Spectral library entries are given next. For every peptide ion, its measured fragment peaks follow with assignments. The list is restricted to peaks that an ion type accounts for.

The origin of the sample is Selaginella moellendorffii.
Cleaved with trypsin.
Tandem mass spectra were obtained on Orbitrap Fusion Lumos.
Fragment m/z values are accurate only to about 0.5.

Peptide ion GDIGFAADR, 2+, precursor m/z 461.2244
361.3 27 y(3)
362.3 7 y(3) isotope
375.5 35 y(7)++
432.3 58 y(4)
433.4 23 y(4) isotope
452.5 100 precursor-H2O++
490.4 41 b(5)
561.5 19 b(6)
579.4 31 y(5)
632.4 8 b(7)
636.5 52 y(6)
637.5 19 y(6) isotope
Probability correct: 99%

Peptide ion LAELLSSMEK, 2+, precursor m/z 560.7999
185.1 8 b(2)
314.2 20 b(3)
399.4 9 a(4)
407.3 8 y(3)
427.4 31 b(4)
428.3 7 b(4) isotope
469.0 13 y(8)++
494.4 32 y(4)
495.4 10 y(4) isotope
522.6 6 b(5)-H2O
540.5 59 b(5)
541.5 14 b(5) isotope
551.7 34 precursor-H2O++
581.4 100 y(5)
582.4 24 y(5) isotope
627.5 15 b(6)
628.5 5 b(6) isotope
694.5 73 y(6)
695.5 22 y(6) isotope
807.6 53 y(7)
808.6 19 y(7) isotope
845.7 4 b(8)
936.7 92 y(8)
937.7 41 y(8) isotope
974.7 11 b(9)
975.7 5 b(9) isotope
1007.7 10 y(9)
1008.7 5 y(9) isotope
Probability correct: 99%